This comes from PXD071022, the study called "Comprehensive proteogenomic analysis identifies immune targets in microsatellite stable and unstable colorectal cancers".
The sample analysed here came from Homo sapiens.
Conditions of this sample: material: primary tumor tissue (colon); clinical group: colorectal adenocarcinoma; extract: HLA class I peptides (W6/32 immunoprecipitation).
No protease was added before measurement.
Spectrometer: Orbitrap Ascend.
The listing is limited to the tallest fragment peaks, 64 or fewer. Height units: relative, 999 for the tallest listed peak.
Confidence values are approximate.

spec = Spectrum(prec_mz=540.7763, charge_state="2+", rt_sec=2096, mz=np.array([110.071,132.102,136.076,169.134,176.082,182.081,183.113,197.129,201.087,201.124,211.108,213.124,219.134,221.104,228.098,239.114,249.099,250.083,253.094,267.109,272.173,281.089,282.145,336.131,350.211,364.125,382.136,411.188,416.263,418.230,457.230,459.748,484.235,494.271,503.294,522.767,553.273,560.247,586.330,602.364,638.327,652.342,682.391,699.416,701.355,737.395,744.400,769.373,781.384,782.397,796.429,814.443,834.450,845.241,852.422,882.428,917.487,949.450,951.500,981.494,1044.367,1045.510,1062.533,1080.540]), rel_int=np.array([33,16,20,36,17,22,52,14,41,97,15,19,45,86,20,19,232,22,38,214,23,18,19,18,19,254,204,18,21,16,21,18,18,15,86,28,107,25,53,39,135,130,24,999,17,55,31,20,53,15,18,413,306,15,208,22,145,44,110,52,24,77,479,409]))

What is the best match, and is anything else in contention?
1) EHDPVSQRL (confident, 99%)

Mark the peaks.
y1 at 132.102, y3 at 416.263, y4 at 503.294, y5 at 602.364, y6 at 699.416, y6 2+ at 350.211, y7 at 814.443, y8 at 951.500, b2 at 267.109, b3 at 382.136, b8 at 949.450, y6-NH3 at 682.391, y7-H2O at 796.429, b2-H2O at 249.099, b3-H2O at 364.125, b5-H2O at 560.247, a2 at 239.114, precursor at 1080.540, PV-CO internal at 169.134, PV internal at 197.129, HD internal at 253.094, immonium H at 110.071